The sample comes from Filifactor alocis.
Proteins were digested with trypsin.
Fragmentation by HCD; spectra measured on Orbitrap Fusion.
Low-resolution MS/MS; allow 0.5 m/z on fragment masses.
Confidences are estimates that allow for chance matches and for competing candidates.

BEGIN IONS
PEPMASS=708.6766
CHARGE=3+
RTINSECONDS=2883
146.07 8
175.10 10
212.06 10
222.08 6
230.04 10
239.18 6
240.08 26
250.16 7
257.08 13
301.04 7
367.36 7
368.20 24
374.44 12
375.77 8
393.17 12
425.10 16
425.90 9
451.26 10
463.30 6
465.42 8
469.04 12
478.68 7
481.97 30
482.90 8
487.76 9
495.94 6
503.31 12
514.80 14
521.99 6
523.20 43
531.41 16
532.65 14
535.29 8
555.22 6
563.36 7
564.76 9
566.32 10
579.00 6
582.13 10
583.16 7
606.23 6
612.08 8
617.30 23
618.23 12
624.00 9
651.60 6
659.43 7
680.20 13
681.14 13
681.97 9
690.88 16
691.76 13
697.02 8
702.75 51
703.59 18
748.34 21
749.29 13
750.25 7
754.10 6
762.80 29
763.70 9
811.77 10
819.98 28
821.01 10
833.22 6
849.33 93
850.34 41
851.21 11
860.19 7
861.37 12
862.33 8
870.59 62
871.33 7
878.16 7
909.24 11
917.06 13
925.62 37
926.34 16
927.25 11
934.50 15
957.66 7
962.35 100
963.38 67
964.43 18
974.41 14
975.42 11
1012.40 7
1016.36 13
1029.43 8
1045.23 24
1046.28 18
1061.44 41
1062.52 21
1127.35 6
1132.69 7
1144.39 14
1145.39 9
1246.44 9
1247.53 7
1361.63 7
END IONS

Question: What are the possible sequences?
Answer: QQQTNYDNAVITMNEAKR
Confidence: 99%
Also possible: none in contention

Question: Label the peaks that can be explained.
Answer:
175.10,y_1
257.08,b_2
425.10,y_7^2
481.97,y_8^2
503.31,y_4
523.20,b_9-18^2
531.41,y_9^2
582.13,b_10^2 or b_5-18
617.30,y_5
618.23,y_5 M+1
624.00,y_11^2
702.75,p-18^3
748.34,y_6
749.29,y_6 M+1
762.80,y_13^2
819.98,y_14^2
849.33,y_7
850.34,y_7 M+1
860.19,b_7-18
870.59,y_15^2
878.16,b_7
925.62,y_16-18^2
934.50,y_16^2
962.35,y_8
963.38,y_8 M+1
974.41,b_8-18
1061.44,y_9
1062.52,y_9 M+1
1144.39,b_10-18
1145.39,b_10-18 M+1
1246.44,y_11
1247.53,y_11 M+1
1361.63,y_12

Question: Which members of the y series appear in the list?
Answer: y1, y4, y5, y6, y7, y8, y9, y11, y12, y13, y14, y15 and y16.

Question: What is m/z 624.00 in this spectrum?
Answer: You are looking at y_11^2 at m/z 624.00, which corresponds to the last 11 residues (NAVITMNEAKR), charge 2+.